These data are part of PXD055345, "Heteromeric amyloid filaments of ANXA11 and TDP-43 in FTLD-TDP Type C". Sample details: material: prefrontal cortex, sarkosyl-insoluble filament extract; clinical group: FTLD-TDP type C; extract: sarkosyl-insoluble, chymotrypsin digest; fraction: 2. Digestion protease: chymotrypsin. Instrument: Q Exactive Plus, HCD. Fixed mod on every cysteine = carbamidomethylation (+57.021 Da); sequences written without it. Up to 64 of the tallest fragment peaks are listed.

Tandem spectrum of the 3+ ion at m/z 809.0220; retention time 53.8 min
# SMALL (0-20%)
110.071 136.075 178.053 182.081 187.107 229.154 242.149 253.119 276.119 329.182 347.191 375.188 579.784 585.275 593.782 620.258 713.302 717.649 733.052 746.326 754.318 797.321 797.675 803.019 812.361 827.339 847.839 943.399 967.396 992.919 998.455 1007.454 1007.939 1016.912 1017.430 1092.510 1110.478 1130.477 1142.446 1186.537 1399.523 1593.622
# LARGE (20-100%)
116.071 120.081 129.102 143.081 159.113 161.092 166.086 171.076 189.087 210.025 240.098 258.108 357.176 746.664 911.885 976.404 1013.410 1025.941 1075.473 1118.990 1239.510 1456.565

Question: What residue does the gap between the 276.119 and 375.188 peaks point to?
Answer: The separation is 99.069, consistent with valine (V) at residue mass 99.068.

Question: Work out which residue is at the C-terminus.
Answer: Phenylalanine, symbol F.

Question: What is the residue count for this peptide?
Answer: 20 residues in total.

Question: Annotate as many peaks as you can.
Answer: 166.086 (y1 +F), 253.119 (y2 +S), 827.339 (y6), 1013.410 (y7 +W), 1142.446 (y8 +E), 1239.510 (y9 +P), 620.258 (y9^2), 1399.523 (y10 +C), 1456.565 (y11 +G), 1593.622 (y12 +H), 797.321 (y12^2), 847.839 (y13^2 +T), 911.885 (y14^2 +K), 976.404 (y15^2 +E), 1025.941 (y16^2 +V), 1075.473 (y17^2 +V), 1118.990 (y18^2 +S), 746.326 (y18^3), 189.087 (b2 +ST), 276.119 (b3 +S), 375.188 (b4 +V), 1186.537 (b11), 593.782 (b11^2), 1130.477 (b19^2), 967.396 (y15-H2O^2), 1017.430 (y16-NH3^2), 1110.478 (y18-NH3^2), 171.076 (b2-H2O), 258.108 (b3-H2O), 357.176 (b4-H2O), 998.455 (b17-NH3^2), 161.092 (a2), 347.191 (a4), 803.019 (precursor-H2O^3), 159.113 (SV-CO internal), 187.107 (SV internal), 110.071 (immonium H), 120.081 (immonium F), 746.664 (y18^3 isotope)

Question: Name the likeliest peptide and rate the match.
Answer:
1) STSVVEKTHGCPEWREECSF | confident